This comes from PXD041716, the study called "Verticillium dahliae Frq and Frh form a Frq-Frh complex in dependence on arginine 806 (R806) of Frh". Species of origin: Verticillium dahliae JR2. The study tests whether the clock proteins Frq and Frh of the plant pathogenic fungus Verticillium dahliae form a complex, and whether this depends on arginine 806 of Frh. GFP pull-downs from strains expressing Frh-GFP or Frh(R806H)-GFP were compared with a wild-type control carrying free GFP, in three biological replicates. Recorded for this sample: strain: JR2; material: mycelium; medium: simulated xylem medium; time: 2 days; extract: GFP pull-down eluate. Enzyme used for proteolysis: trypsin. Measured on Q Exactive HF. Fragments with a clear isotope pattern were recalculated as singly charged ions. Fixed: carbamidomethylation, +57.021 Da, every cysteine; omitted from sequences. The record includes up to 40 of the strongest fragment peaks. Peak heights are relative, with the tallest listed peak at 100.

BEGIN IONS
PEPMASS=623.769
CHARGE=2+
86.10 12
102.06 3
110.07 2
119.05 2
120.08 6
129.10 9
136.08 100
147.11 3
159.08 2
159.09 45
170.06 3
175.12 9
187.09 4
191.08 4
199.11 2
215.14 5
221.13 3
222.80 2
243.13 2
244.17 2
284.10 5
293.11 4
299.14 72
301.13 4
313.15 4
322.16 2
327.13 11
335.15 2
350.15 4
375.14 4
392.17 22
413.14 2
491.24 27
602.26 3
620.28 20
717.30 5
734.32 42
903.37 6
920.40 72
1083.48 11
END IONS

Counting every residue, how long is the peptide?
9 residues long.

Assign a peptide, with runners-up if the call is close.
* YYWNEVGCR - 99%

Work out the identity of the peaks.
E immonium (102.06), Y immonium (136.08), W immonium (159.09), y1 (175.12), a2 (299.14), int(WN) (301.13), int(YW-28) (322.16), b2 (327.13), y2 (335.15), int(YW) (350.15), y3-17 (375.14), y3 (392.17), y4 (491.24), y5 (620.28), y6-17 (717.30), y6 (734.32), y7-17 (903.37), y7 (920.40)

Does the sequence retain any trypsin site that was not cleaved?
None were missed.

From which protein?
Glucan 1,3-beta-glucosidase (VDGE_09510, A0A444RKP5), residues 264 to 272 (not unique: other genes encoding it, 1).

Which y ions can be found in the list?
y1, y2, y3, y4, y5, y6 and y7.

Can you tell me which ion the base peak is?
The peak at m/z 136.08 comes from Y immonium, that is, the immonium ion of tyrosine.